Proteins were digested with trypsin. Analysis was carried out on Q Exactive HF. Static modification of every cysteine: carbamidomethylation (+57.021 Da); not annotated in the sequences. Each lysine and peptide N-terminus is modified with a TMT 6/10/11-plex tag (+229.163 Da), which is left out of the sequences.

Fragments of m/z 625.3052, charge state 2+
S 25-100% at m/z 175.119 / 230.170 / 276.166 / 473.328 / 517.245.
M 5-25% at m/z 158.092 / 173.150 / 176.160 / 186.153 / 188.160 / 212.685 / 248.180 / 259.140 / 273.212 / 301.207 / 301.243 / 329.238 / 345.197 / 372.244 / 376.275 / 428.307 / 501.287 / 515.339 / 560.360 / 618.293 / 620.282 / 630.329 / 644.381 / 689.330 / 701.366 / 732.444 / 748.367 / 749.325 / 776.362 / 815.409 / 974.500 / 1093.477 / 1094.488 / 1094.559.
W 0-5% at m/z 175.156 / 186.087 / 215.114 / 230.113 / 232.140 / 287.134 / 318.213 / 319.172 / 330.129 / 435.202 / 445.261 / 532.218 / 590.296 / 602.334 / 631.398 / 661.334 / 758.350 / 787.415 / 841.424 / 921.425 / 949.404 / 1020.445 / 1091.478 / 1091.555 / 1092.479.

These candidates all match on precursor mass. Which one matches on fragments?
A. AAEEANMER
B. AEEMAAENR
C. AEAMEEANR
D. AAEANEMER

A (AAEEANMER). b and y ion matches: 11 for A, 3 for B, 6 for C and 8 for D.

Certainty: secure, 99%
Identified fragments:
y1-NH3: 158.092
y1: 175.119
cleaved tag: 230.170
a1: 273.212
y2-NH3: 287.134
b1: 301.207
AEE internal: 330.129
b2: 372.244
y3: 435.202
b3: 501.287
y4-NH3: 532.218
a4: 602.334
y5: 620.282
b4: 630.329
b5: 701.366
y6: 749.325
a6: 787.415
b6: 815.409
y8: 949.404
Likely co-fragmented peptide: VVSETNDTR, 2+, precursor 625.33. Ions: y2 276.166, b2 428.307, b3 515.339, b4 644.381, y8 921.425, b7 974.500